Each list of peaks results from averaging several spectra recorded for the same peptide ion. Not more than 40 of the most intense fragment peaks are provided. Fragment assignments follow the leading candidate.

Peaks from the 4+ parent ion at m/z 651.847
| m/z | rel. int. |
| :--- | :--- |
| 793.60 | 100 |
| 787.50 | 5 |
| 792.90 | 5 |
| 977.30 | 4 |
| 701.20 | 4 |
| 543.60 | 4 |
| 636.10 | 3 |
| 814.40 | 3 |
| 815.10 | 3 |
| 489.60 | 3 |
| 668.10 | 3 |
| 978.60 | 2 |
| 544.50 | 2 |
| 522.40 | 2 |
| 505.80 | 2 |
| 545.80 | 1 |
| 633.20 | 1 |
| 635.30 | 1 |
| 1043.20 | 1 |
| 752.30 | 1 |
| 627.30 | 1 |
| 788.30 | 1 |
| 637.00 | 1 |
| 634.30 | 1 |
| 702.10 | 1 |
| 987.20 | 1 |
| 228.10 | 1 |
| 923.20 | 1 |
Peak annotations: {"668.10": "y11++", "792.90": "y13++", "636.10": "b11++", "814.40": "b14++"}
Best match: VKPAVHQMELHPFLPQTEFVEK
Chance of being right: 90%
Modifications: none
Formula: C121H186N30O32S
Explained intensity: 9%
Protein: Uncharacterized oxidoreductase C26F1.07 (SPAC26F1.07, Q10494)
Residues: 183-204
Order taken from the database: V1-E9, L10-H11, P12-L14, P15-K22

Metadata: The specimen is from Schizosaccharomyces pombe. Fragmentation was done with CID. Fragment m/z values are accurate only to about 0.5.